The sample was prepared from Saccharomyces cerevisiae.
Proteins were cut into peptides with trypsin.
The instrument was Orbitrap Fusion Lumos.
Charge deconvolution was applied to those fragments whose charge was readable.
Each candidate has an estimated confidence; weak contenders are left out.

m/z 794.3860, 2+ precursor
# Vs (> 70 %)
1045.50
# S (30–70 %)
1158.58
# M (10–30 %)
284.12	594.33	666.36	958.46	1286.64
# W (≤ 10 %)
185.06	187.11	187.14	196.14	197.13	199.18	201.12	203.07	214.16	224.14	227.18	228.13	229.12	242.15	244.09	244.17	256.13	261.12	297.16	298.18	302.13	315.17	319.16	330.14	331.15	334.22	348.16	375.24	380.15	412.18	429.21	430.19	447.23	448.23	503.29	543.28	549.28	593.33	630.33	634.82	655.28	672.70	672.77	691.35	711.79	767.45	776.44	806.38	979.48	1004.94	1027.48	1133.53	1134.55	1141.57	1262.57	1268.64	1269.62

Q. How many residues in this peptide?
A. Number of residues: 13.

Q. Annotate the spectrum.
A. 375.24: y3, 503.29: y4, 666.36: y5, 958.46: y7, 1045.50: y8, 1158.58: y9, 1286.64: y10, 203.07: b2, 302.13: b3, 430.19: b4, 543.28: b5, 1027.48: y8-H2O, 1268.64: y10-H2O, 1269.62: y10-NH3, 634.82: y10-H2O++, 185.06: b2-H2O, 284.12: b3-H2O, 412.18: b4-H2O, 187.11: int(SV), 201.12: int(IS), 214.16: int(QI-CO), 228.13: int(VQ), 242.15: int(QI), 297.16: int(SVQ-H2O), 315.17: int(SVQ), 380.15: int(SYE)

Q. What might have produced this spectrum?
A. DSVQISYEYQSLR, firm